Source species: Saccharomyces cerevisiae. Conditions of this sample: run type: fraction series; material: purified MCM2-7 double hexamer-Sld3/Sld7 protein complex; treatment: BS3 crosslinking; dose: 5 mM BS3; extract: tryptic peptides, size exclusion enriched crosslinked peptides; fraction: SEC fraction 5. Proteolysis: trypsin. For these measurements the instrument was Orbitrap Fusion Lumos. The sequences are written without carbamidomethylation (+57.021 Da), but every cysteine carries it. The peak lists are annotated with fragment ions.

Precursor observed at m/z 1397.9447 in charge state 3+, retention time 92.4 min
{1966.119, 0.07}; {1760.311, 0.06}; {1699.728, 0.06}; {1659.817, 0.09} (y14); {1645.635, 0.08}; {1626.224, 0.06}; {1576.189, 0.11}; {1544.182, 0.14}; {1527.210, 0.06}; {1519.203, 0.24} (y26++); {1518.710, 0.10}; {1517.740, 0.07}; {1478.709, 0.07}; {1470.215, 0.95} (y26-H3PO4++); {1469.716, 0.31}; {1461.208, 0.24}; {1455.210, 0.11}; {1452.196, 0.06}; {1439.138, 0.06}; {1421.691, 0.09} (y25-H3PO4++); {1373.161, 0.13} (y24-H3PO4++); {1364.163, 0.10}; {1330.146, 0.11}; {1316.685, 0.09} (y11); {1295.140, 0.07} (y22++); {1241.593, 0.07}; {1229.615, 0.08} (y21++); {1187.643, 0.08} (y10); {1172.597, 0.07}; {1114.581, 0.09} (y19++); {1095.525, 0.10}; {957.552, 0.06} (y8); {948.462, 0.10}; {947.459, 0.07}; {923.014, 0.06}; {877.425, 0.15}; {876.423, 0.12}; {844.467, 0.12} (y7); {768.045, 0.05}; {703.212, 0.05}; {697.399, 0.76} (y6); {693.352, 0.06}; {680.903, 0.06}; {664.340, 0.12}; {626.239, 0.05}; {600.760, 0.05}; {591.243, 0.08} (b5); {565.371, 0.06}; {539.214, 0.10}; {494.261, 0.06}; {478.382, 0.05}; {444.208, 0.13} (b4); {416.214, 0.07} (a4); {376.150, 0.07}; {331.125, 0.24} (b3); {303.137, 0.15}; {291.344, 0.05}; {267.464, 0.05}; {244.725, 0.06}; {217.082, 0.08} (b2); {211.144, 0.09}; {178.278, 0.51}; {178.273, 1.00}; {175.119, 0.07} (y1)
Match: SENLM[Oxidation]DTTMDPPS[Phospho]SMN[Deamidated]DALREVVEDETELFPPNLTR picked at isotope +1
Certainty: 0.90
Not ruled out: none in contention
Modified residues: oxidation on M5, phosphorylation on S13 and deamidation on N16; Formula: C171H273N44O70PS3; Cleavages seen: 15 of 35; From protein: DNA replication licensing factor MCM7 (MCM7, P38132); Position in protein: 163-198; Organism: Saccharomyces cerevisiae